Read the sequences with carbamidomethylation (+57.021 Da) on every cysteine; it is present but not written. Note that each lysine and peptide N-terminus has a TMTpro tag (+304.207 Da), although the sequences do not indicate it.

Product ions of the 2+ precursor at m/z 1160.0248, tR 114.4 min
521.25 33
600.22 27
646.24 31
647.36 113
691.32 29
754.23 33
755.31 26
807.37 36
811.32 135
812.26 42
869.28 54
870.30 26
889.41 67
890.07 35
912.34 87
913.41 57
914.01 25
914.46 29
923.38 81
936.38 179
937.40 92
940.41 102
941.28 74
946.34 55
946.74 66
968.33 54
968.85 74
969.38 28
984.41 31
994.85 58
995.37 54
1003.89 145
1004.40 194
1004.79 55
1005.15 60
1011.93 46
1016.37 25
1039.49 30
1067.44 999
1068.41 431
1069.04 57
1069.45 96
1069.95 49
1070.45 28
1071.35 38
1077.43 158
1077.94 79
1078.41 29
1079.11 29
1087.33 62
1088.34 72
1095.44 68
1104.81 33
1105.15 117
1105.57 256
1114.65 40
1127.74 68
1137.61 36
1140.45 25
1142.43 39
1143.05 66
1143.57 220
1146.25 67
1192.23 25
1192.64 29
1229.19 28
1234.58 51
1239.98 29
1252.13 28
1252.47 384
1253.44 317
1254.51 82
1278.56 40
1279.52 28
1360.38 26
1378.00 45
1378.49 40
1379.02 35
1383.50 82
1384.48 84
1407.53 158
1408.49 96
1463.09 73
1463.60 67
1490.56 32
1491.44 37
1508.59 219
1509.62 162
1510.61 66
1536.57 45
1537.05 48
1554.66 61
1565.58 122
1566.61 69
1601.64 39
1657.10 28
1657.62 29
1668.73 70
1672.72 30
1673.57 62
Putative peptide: QDVCEMPNETGPCLAFF
How sure: high, 99%
Mods: only the fixed ones
Calculated monoisotopic mass: 2318.0342 Da
Explained intensity: 48%
Backbone bonds with an ion: 8 of 16
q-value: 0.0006
Specificity: one end was not made by the enzyme
Peak annotations:
mz,ion
754.23,y6
811.32,y7
912.34,y8
1252.47,y11
1383.50,y12
647.36,b3
807.37,b4
936.38,b5
1067.44,b6
1278.56,b8
1407.53,b9
1508.59,b10
1565.58,b11
1234.58,y11-H2O
1490.56,b10-H2O
1039.49,a6
812.26,y7 M+1
913.41,y8 M+1
937.40,b5 M+1
1068.41,b6 M+1
1253.44,y11 M+1
1279.52,b8 M+1
1384.48,y12 M+1
1408.49,b9 M+1
1509.62,b10 M+1
1566.61,b11 M+1

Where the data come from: The sample was taken from Macaca mulatta. Sample details: run type: fraction series; material: seminal fluid; mixed conditions: pre-THC, moderate THC, heavy THC and post-discontinuation samples plus pooled reference. The peptides come from proteins digested with trypsin. The instrument used was Orbitrap Fusion. The fragment scans are low resolution (about ±0.5 m/z).